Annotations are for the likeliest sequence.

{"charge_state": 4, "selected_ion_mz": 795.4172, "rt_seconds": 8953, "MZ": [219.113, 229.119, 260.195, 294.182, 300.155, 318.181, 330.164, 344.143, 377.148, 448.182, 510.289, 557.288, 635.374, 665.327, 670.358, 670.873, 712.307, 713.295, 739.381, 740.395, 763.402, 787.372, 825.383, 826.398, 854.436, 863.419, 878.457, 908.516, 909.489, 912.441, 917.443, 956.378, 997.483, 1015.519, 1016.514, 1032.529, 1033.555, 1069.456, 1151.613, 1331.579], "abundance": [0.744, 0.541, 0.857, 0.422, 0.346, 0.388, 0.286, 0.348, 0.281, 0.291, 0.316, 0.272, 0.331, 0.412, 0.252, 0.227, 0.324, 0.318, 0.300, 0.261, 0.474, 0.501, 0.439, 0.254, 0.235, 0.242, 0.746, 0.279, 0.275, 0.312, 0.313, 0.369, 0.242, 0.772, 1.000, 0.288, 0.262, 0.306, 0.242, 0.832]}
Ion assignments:
y8 908.516
y20^2+ 1033.555
b2 229.119
b3 344.143
b8 917.443
b9 1016.514
b10^2+ 557.288
b14^2+ 763.402
b26^3+ 912.441
int(IAD) 300.155
int(PIIAD) 510.289
Possible identities:
1) IDN(+0.98)HVTHVVPIIADIDAGFGNAEATYLLAK, fair

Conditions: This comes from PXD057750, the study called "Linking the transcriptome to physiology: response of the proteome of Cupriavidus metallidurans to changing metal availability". The sample was obtained from Cupriavidus metallidurans CH34. Sample details: medium: Tris-buffered mineral salt medium with sodium gluconate. Digest: trypsin. The spectra come from Orbitrap Exploris 480, and fragmentation was by HCD.